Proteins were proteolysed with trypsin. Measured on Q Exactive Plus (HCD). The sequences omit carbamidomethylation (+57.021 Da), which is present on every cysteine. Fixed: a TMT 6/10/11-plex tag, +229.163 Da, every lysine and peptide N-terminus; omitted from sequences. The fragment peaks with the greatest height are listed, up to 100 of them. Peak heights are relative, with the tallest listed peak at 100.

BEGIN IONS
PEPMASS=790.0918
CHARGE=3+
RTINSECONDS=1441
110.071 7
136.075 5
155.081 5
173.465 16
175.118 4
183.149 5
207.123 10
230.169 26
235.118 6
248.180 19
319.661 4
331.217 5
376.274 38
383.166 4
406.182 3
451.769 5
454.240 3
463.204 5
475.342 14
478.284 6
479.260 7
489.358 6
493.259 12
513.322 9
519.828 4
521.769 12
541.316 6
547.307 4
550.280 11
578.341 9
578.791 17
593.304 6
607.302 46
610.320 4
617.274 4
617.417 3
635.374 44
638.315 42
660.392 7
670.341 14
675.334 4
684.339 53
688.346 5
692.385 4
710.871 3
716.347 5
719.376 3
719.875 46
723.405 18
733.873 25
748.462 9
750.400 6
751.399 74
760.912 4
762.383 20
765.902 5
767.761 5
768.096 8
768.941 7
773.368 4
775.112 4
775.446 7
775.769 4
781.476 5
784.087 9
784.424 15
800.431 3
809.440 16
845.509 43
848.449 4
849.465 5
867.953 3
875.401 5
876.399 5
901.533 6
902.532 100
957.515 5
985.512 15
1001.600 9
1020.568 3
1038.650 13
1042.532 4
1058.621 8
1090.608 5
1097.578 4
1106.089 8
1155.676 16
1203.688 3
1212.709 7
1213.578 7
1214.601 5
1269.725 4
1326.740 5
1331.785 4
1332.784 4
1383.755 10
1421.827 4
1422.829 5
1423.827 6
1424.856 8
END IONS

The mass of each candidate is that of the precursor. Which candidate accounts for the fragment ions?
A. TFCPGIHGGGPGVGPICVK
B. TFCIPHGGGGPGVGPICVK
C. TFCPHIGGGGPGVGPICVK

Option B: TFCIPHGGGGPGVGPICVK. Totals of matched b and y ions: 26 for A, 32 for B and 30 for C.

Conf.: confident
Ions assigned: 902.532 = y6; 751.399 = b4; 684.339 = b12²⁺; 607.302 = b10²⁺; 635.374 = y3; 845.509 = y5; 638.315 = b3; 376.274 = y1; 230.169 = cleaved tag; 733.873 = b13²⁺; 762.383 = b14²⁺; 723.405 = a4; 578.791 = b9²⁺; 809.440 = y15²⁺; 1155.676 = y9; 784.424 = precursor-NH3³⁺; 985.512 = b6; 475.342 = y2; 493.259 = b6²⁺; 521.769 = b7²⁺; 550.280 = b8²⁺; 1383.755 = y13; 207.123 = int. PH-CO; 1001.600 = y7; 784.087 = precursor-H2O³⁺; 748.462 = y4; 578.341 = y9²⁺; 1058.621 = y8; 110.071 = imm H; 235.118 = int. PH; 478.284 = b2; 155.081 = int. GP; 957.515 = a6; 463.204 = int. PHGGGG; 1326.740 = y12; 451.769 = y6²⁺; 331.217 = b1; 1269.725 = y11; 1042.532 = b7; 675.334 = b12-H2O²⁺; 848.449 = b5; 610.320 = a3; 692.385 = y13²⁺; 760.912 = y14²⁺; 406.182 = int. PHGGG